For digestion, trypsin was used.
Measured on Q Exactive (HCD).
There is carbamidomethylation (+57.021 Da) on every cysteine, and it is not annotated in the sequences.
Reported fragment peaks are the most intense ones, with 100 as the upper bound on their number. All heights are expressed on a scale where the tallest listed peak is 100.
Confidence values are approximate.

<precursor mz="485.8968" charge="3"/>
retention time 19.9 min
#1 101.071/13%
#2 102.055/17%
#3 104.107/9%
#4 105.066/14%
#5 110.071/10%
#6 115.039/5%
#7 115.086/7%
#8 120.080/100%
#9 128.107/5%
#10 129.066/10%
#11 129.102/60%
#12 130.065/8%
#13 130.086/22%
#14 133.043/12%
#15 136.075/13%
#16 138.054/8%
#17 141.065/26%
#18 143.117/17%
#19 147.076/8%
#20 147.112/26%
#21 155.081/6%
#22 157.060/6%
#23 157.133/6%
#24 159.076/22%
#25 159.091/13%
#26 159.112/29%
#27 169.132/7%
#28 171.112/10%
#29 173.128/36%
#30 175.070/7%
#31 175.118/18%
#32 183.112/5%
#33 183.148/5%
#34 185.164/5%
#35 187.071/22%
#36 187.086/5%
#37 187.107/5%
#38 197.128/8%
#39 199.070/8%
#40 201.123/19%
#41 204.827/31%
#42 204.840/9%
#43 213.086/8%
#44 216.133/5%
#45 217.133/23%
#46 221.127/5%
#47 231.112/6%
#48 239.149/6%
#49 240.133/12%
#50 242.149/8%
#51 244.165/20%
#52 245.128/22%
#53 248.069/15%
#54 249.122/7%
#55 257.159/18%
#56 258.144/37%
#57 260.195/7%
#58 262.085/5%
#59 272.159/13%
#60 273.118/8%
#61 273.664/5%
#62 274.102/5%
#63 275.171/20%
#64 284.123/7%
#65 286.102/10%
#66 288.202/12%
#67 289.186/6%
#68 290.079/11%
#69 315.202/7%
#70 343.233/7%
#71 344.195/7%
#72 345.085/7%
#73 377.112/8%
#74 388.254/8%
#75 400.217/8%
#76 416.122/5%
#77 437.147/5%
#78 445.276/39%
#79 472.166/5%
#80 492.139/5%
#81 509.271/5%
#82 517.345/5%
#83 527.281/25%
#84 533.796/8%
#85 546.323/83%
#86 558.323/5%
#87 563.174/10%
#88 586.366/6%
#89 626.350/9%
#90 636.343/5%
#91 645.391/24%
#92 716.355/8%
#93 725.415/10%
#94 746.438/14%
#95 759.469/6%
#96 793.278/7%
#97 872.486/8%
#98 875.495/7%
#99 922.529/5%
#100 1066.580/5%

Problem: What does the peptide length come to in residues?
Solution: 13 residues.

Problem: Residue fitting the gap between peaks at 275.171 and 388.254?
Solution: The residue matching the gap of 113.083 is leucine or isoleucine (L/I), residue mass 113.084.

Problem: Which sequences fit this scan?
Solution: ADSCEFTVTGLQK
Probability: 0.99

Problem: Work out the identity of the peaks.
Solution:
101.071 Q immonium
102.055 E immonium
120.080 F immonium
129.102 y1-H2O+
130.086 y1-NH3+
133.043 C(cam) immonium
147.112 y1+
159.076 a2+
187.071 b2+
257.159 y2-H2O+
258.144 y2-NH3+
272.159 internal-TGL
273.664 y5++
274.102 b3+
275.171 y2+
377.112 internal-SCE
388.254 y3+
400.217 internal-TGLQ
416.122 b4-H2O+
437.147 internal-CEF
445.276 y4+
492.139 internal-DSCE
546.323 y5+
563.174 b5+
645.391 y6+
746.438 y7+
793.278 b7-H2O+
875.495 y8-H2O+

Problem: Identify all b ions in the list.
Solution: b2, b3 and b5.

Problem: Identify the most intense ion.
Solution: What appears at m/z 120.080 is F immonium, namely the immonium ion of phenylalanine.

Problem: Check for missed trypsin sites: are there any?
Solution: No missed sites.